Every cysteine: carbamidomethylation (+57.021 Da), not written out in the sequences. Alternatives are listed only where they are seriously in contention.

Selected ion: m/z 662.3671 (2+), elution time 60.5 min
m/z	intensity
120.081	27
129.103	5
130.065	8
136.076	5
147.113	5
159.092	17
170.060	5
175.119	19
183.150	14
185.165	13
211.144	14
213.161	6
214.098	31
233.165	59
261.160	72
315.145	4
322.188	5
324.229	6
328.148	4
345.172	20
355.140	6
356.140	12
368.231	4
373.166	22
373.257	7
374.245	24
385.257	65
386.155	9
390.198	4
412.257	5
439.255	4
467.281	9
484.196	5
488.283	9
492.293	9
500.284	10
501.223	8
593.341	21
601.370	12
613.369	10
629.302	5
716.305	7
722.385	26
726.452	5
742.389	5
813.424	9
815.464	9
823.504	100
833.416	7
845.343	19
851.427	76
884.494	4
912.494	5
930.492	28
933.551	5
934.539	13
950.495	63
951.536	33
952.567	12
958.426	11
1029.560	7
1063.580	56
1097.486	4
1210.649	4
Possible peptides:
1) LFLVEETGLFR: highly likely, 90%
PTMs: none
Formula: C63H98N14O17
Calculated mass: 1322.7234 Da
Mass error: -2.9 ppm
Share of listed intensity explained: 44%
Protein: Rho guanine nucleotide exchange factor 16 (ARHGEF16, Q5VV41)
Protein's organism: Homo sapiens
Order not shown by the fragments: G8-L9
Labelled peaks: 120.081: imm. F, 175.119: y1, 185.165: internal LV-CO, 213.161: internal LV, 233.165: a2, 261.160: b2, 322.188: y2, 374.245: b3, 492.293: y4, 593.341: y5, 722.385: y6, 833.416: y7-H2O, 851.427: y7, 950.495: y8, 1063.580: y9, 1210.649: y10

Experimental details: This one is from Homo sapiens. Fragmentation type: HCD.